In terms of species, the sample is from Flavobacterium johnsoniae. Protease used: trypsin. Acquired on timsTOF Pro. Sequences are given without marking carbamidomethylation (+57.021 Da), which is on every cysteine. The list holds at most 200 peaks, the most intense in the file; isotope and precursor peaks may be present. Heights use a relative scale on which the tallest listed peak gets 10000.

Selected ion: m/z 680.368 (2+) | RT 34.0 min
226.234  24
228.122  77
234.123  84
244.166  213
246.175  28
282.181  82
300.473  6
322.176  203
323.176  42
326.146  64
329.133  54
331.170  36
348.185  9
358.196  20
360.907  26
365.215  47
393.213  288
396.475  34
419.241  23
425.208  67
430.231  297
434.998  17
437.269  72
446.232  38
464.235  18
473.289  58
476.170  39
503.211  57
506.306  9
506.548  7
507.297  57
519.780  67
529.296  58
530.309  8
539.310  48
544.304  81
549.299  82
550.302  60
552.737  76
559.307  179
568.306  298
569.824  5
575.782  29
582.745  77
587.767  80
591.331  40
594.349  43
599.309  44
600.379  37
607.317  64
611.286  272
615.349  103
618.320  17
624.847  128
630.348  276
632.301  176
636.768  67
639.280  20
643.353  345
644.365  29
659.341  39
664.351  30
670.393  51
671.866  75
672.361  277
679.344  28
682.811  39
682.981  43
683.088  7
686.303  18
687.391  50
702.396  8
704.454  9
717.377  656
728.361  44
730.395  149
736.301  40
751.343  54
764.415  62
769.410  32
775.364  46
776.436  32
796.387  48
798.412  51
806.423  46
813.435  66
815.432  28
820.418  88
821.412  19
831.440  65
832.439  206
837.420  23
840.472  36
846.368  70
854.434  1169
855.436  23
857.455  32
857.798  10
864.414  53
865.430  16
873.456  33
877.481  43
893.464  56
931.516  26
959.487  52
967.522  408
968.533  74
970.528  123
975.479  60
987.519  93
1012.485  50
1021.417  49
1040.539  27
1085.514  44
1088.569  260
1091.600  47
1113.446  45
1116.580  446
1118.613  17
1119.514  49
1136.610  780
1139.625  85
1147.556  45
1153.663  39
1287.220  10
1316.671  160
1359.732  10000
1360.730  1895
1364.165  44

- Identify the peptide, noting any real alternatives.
  [Gln->pyro-Glu]-QLPALHSTVGEPK, high

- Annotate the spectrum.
  244.166 [y2], 282.181 [internal LPA], 322.176 [b3], 323.176 [b3 iso1], 326.146 [internal HST], 365.215 [a4], 393.213 [b4], 419.241 [internal PALH], 430.231 [y4], 506.306 [b5], 519.780 [y10++], 529.296 [y5], 559.307 [y11-H2O++], 568.306 [y11++], 607.317 [b12++], 624.847 [y12++], 630.348 [y6], 643.353 [b6], 671.866 [precursor-NH3++], 702.396 [a7], 717.377 [y7], 730.395 [b7], 813.435 [b8-H2O], 831.440 [b8], 837.420 [y8-NH3], 854.434 [y8], 855.436 [y8 iso1], 967.522 [y9], 968.533 [y9 iso1], 987.519 [b10], 1088.569 [a11], 1116.580 [b11], 1359.732 [precursor], 1360.730 [precursor iso1]

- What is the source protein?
  tRNA threonylcarbamoyladenosine dehydratase (BKM63_18565, A0A1J7CH45), residues 65 to 77; the same sequence is also encoded elsewhere (other genes: 1).

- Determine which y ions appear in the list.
  y2, y4, y5, y6, y7, y8, y9, y10, y11 and y12.